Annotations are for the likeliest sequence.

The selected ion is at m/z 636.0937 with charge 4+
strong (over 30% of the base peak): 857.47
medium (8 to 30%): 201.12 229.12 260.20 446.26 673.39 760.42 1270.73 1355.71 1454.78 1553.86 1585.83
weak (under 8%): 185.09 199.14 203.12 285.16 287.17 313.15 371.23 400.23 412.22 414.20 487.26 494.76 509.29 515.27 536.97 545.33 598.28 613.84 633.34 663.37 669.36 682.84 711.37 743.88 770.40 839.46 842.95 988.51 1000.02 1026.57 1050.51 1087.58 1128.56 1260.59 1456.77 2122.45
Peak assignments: y2 +IK = 260.20, y4 +GE = 446.26, y5 +V = 545.33, y7 +GA = 673.39, y8 +S = 760.42, y9 +P = 857.47, y10 +M = 988.51, y10^2+ = 494.76, y11 +V = 1087.58, b2 +VE = 229.12, b10 = 1128.56, b12 +KV = 1355.71, b13 +V = 1454.78, b14 +V = 1553.86, b15^2+ +M = 842.95, y3-H2O = 371.23, y9-H2O = 839.46, b12-H2O^2+ = 669.36, a2 = 201.12, internal PS = 185.09, internal VV = 199.14, internal TGK = 287.17, internal PSGA = 313.15, internal PSGAV = 412.22
Possible peptides:
- VETGKMRPNDKVVVMPSGAVGEIK	very likely
Mods: none
Chemical formula: C109H189N31O34S2
Calculated mass: 2540.3455 Da
Mass error: +0.1 ppm
Backbone bonds with an ion: 11 of 23
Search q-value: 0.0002
Observed mass: 2540.346 Da

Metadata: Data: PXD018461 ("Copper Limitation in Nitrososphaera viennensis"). Sample origin: Nitrososphaera viennensis EN76. Recorded for this sample: strain: EN76; material: cells; treatment: copper limitation (TETA chelator); time: 13 days; extract: TRIzol protein extract. The proteins underwent trypsin digestion. Run on Q Exactive Plus. Where isotope peaks gave a fragment's charge, it was converted to its singly charged m/z.